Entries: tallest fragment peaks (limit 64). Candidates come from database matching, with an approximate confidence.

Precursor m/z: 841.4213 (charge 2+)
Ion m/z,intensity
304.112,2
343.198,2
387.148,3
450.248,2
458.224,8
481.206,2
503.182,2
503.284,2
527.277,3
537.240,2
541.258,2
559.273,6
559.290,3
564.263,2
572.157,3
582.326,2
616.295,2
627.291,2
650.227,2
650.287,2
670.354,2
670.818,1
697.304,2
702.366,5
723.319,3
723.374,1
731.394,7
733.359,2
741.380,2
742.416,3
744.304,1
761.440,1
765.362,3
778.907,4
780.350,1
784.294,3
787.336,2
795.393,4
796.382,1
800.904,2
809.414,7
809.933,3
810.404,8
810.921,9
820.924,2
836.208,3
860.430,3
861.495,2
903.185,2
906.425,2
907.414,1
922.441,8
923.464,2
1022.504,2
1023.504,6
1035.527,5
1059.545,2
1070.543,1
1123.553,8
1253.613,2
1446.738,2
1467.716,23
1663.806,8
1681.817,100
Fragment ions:
450.248: y3 +M[+15.9949]KR
795.393: y6 +VDM
1022.504: y8 +VQ
1123.553: y9 +T
1467.716: y12 +KDT
343.198: b3 +VDK
458.224: b4 +D
559.273: b5 +T
564.263: y4-NH3
906.425: y7-NH3
541.258: b5-H2O
741.380: b7-H2O
809.414: prec-CH4SO++
1681.817: prec
ID: VDKDTTVQVDMM[+15.9949]KR, 80% / VDKDTTVQVDM[+15.9949]MKR, 10%
Neutral mass: 1680.828 Da

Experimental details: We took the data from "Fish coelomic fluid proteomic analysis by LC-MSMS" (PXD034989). The proteins underwent trypsin digestion. Which instrument? timsTOF Pro.